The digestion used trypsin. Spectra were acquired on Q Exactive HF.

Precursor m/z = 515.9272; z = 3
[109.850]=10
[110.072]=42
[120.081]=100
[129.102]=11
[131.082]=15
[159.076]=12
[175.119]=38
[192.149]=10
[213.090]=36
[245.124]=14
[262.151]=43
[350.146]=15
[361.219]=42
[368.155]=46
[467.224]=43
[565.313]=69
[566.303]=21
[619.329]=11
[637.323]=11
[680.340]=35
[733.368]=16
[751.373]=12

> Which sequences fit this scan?
ETHVVAASADGFVSR 0.99

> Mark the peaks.
y1 = 175.119, y2 = 262.151, y3 = 361.219, y5 = 565.313, y6 = 680.340, y7 = 751.373, b3 = 368.155, b4 = 467.224, y2-NH3 = 245.124, y7-H2O = 733.368, b2-H2O = 213.090, b3-H2O = 350.146, internal AS-CO = 131.082, internal AS = 159.076, imm H = 110.072, imm F = 120.081